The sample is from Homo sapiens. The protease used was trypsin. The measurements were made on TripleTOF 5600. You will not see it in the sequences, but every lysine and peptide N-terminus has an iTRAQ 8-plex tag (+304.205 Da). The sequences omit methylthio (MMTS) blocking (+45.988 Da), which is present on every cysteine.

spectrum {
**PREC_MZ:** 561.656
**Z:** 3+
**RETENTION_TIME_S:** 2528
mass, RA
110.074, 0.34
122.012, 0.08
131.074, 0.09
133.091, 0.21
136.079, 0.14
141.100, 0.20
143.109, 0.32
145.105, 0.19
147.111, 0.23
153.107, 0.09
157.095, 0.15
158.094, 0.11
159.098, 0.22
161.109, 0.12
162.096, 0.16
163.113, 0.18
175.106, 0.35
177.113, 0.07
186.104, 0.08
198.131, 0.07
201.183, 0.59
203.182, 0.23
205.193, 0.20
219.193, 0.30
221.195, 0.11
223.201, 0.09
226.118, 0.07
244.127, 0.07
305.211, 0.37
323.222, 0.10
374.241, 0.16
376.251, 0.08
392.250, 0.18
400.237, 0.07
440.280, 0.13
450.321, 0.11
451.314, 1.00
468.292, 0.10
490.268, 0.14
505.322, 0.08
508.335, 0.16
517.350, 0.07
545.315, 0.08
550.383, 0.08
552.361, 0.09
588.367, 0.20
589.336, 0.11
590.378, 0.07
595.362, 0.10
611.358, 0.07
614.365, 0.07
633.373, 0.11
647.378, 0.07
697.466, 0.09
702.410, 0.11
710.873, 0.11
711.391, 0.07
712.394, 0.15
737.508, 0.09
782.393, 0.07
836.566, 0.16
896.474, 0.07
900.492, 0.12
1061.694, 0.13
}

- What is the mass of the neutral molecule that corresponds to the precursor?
  Neutral mass: 1681.946 Da; formula: (m/z − 1.00728) × 3.

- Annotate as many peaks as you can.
  y1 +K 451.314, y2 +H 588.367, b1 +S 392.250, b2 +I 505.322, b3 +Q 633.373, b4 +C 782.393, imm. H 110.074, intact tag 305.211

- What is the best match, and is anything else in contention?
  SIQCLTVHK 0.95

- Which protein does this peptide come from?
  WD repeat-containing protein 1 (WDR1, O75083), residues 322 to 330.

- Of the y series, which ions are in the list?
  y1 and y2.

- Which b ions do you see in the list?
  b1, b2, b3 and b4.